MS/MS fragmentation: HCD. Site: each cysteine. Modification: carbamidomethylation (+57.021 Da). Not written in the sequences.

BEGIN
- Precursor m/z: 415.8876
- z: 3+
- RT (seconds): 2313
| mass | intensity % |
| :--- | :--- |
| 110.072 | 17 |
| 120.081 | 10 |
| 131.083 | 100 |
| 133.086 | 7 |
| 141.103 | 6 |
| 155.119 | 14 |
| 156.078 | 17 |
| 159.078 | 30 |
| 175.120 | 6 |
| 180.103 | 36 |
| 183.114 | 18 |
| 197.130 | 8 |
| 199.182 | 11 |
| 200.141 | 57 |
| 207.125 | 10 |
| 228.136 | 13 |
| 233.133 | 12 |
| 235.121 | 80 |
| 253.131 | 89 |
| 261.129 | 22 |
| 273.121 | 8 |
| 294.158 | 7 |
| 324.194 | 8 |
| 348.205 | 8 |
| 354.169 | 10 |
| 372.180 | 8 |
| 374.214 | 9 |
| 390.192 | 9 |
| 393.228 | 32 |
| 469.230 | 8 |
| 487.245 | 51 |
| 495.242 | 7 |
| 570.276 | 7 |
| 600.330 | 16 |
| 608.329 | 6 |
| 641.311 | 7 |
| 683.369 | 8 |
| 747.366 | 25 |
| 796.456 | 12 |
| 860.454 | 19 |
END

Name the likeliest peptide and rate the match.
1) SANILM(+15.99)IPHPH 0.99

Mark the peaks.
110.072: imm. H; 131.083: a2; 156.078: y1; 159.078: b2; 200.141: int(NI-CO); 228.136: int(NI); 233.133: int(LM(+15.99)-CO); 235.121: y2-H2O; 253.131: y2; 261.129: int(LM(+15.99)); 273.121: b3; 348.205: int(IPH); 372.180: y3-H2O; 374.214: int(ILM(+15.99)); 390.192: y3; 487.245: y4; 495.242: int(M(+15.99)IPH); 600.330: y5; 683.369: y6-CH4SO; 747.366: y6; 796.456: y7-CH4SO; 860.454: y7

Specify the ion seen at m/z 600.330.
The peak at m/z 600.330 belongs to y5, i.e. the last 5 residues (IPHPH), charge 1+.